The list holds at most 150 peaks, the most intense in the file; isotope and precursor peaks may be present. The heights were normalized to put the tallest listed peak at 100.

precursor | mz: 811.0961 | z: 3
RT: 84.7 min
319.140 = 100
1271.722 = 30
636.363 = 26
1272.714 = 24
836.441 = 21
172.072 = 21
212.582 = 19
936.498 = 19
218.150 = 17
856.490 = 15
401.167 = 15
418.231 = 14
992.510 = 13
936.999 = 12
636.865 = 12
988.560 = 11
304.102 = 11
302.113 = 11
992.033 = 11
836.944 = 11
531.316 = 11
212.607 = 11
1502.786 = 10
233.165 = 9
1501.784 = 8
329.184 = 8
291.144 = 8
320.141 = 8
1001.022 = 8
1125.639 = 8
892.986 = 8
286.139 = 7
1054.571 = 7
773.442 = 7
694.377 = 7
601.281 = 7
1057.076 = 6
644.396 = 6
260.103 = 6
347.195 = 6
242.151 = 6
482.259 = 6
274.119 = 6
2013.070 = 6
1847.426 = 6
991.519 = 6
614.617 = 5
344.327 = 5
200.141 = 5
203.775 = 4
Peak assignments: 218.150 = y2 +AK, 347.195 = y3 +E, 418.231 = y4 +A, 531.316 = y5 +L, 644.396 = y6 +I, 773.442 = y7 +E, 988.560 = y9 +SK, 1271.722 = y12 +PSV, 636.363 = y12²⁺, 1501.784 = y14 +DD, 836.441 = y15²⁺ +K[Acetyl], 892.986 = y16²⁺ +L, 936.498 = y17²⁺ +S, 1057.076 = y19²⁺ +IQ, 172.072 = b2 +NG, 319.140 = b3 +F, 200.141 = y2-H2O, 329.184 = y3-H2O, 991.519 = y18-H2O²⁺, 992.033 = y18-NH3²⁺, 302.113 = b3-NH3, 291.144 = a3, 242.151 = IQ internal, 286.139 = K[Acetyl]D internal, 401.167 = K[Acetyl]DD internal, 320.141 = b3 iso1, 636.865 = y12²⁺ iso1, 836.944 = y15²⁺ iso1, 936.999 = y17²⁺ iso1, 1502.786 = y14 iso1
Potential peptides:
- NGFIQSLK[Acetyl]DDPSVSKEILAEAK - very strong, 99%
Formula: C107H175N27O37
Monoisotopic mass: 2430.2642 Da
Matched intensity: 71%
Bonds covered: 14 of 21
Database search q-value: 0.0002
Residues whose order the peaks leave open: N1-G2, I4-Q5, P11-V13, S14-K15, A21-K22

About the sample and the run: Organism: Homo sapiens. Recorded for this sample: strain: SGBS; material: differentiating adipocytes (cells); treatment: adipogenic differentiation; extract: acetyl-lysine immunoaffinity enriched peptides. Proteins were cut into peptides with trypsin. For these measurements the instrument was Q Exactive HF.